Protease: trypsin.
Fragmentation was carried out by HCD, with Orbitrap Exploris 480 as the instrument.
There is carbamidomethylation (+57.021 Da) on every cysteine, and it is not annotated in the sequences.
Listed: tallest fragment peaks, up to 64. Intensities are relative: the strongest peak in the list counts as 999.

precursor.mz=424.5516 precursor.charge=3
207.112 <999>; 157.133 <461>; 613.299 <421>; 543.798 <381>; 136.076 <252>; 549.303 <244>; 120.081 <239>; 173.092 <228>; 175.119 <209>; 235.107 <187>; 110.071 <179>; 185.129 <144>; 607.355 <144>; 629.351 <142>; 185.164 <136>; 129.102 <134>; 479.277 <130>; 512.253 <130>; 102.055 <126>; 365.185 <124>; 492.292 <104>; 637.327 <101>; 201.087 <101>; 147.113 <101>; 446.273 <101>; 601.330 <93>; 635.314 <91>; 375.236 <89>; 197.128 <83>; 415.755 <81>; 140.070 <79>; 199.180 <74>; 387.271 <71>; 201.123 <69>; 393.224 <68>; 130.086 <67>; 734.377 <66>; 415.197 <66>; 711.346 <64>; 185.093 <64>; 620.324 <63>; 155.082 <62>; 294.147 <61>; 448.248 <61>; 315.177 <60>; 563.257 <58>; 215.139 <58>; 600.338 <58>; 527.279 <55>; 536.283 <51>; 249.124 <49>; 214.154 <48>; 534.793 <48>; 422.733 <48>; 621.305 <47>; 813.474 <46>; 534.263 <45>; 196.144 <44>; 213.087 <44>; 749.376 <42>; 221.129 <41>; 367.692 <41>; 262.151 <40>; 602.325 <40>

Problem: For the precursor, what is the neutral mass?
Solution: 1270.633 Da = 3 × (m/z − 1.00728).

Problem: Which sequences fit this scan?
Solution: AEEEAIHVFAR
Confidence: secure, 99%

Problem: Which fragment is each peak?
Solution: 102.06 [immonium E], 110.07 [immonium H], 120.08 [immonium F], 173.09 [a2], 175.12 [y1], 201.09 [b2], 315.18 [y5++], 393.22 [y3], 492.29 [y4], 527.28 [y9-H2O++], 536.28 [y9++], 629.35 [y5], 813.47 [y7]

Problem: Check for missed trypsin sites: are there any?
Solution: Zero.

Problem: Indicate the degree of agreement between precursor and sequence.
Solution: +1.9 ppm, based on a calculated m/z of 424.5508.

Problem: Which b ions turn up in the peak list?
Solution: b2.